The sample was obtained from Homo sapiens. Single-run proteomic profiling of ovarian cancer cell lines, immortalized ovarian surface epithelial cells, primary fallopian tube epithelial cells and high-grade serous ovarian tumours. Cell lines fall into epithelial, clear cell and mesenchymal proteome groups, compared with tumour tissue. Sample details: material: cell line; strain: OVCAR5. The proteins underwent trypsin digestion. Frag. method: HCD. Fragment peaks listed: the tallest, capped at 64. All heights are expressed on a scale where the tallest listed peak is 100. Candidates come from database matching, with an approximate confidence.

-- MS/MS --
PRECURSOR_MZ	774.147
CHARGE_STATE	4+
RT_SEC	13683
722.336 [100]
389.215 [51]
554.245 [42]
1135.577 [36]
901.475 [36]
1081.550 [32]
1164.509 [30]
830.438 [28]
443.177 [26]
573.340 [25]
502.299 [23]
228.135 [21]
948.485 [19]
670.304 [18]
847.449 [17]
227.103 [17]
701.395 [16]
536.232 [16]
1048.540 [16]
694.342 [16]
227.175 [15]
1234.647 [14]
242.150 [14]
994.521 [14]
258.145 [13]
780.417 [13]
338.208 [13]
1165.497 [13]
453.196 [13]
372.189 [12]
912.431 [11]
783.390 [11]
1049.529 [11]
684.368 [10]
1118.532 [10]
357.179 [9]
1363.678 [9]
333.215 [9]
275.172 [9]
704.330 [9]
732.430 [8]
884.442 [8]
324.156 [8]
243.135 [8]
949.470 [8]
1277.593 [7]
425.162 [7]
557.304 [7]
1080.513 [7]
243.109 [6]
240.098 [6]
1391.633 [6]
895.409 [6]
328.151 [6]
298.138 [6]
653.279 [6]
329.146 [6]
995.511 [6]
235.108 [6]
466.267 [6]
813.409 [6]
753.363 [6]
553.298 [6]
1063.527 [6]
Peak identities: 275.172 -> y2+, 389.215 -> y3+, 502.299 -> y4+, 573.340 -> y5+, 701.395 -> y6+, 830.438 -> y7+, 901.475 -> y8+, 1048.540 -> y9+, 1135.577 -> y10+, 1234.647 -> y11+, 1363.678 -> y12+, 227.175 -> b2+, 780.417 -> b7+, 258.145 -> y2-NH3+, 372.189 -> y3-NH3+, 684.368 -> y6-NH3+, 813.409 -> y7-NH3+, 884.442 -> y8-NH3+, 298.138 -> int(APE), 324.156 -> int(PPE), 328.151 -> int(ETP), 329.146 -> int(AEQ), 357.179 -> int(NLE), 443.177 -> int(PETD), 453.196 -> int(PPEE), 554.245 -> int(PPEET), 670.304 -> int(PETDIN)
Hits: {"LIPPEETPAPETDINLEVSFAEQALNQK": 0.99}
Mods: none
Theoretical neutral mass: 3092.5554 Da
Intensity explained: 49%
From protein: Rho GTPase-activating protein 18 (ARHGAP18, Q8N392)